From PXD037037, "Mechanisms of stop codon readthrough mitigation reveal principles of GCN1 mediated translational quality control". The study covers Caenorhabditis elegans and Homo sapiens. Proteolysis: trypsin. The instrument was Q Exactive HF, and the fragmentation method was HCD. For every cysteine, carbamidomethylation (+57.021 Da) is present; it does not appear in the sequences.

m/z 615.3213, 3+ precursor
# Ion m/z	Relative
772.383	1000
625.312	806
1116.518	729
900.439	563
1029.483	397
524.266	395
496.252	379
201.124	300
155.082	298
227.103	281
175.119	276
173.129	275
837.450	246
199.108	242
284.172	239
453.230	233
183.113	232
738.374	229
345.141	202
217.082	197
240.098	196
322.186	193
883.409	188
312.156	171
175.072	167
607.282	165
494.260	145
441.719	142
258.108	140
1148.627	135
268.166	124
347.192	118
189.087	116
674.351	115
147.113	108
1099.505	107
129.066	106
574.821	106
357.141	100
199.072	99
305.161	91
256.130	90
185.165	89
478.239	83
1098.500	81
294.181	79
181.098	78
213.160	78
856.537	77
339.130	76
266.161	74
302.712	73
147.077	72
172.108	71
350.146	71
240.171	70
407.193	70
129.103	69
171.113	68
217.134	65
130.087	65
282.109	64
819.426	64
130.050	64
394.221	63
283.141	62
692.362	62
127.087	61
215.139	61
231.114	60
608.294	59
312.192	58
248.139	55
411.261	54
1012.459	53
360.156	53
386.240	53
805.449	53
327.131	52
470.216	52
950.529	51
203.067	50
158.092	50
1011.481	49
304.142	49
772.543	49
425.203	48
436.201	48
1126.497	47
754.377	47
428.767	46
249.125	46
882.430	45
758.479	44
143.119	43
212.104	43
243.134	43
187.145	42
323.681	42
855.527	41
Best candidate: DSPGLPEPTIVIEPDHK
Confidence in the match: 0.99
Chemical formula: C82H130N20O28
Calculated monoisotopic mass: 1842.9363 Da
Error: +3.1 ppm
Bond coverage: 9 of 16
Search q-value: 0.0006
Residues the ladder does not order: D1-S2, P3-G4, L5-E7, P8-T9, I12-E13, P14-D15
Fragment assignments: 496.25 -> y4, 837.45 -> y7, 284.17 -> y2, 738.37 -> y6, 175.07 -> a2, 607.28 -> y5-H2O, 1148.63 -> y10, 147.11 -> y1, 574.82 -> y10++, 357.14 -> b4, 478.24 -> y4-H2O, 339.13 -> b4-H2O, 266.16 -> y2-H2O, 129.10 -> y1-H2O, 130.09 -> y1-NH3, 282.11 -> b3-H2O, 819.43 -> y7-H2O, 950.53 -> y8, 203.07 -> b2, 304.14 -> y5-H2O++